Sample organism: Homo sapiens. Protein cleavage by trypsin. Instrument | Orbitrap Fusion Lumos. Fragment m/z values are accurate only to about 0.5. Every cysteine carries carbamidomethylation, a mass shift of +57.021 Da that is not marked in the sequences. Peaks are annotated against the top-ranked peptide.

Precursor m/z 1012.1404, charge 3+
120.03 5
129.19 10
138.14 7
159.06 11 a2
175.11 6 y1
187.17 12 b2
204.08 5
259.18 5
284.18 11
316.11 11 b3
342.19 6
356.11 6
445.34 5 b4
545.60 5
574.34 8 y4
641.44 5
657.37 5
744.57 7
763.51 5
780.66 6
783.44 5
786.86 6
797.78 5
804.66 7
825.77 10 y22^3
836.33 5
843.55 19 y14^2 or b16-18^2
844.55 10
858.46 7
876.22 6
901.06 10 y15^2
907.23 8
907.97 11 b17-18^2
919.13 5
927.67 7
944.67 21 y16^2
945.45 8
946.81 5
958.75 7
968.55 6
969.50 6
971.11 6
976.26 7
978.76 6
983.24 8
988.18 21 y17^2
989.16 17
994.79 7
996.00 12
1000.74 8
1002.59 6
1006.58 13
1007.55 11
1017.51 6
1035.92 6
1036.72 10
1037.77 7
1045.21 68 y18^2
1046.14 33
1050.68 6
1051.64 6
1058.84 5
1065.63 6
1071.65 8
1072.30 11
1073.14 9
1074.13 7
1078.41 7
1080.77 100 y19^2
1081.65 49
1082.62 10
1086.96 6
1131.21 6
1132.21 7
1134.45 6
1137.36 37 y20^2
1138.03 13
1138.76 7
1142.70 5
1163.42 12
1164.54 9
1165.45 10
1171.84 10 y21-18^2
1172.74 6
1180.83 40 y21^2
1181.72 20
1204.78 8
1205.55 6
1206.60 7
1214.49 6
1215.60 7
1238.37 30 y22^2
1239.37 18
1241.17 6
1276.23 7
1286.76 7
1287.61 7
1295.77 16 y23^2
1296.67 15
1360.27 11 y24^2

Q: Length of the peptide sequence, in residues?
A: It has 27 residues.

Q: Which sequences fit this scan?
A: DAEEDDSLANSSDLLKELLETGDNRER
Confidence: confident, 99%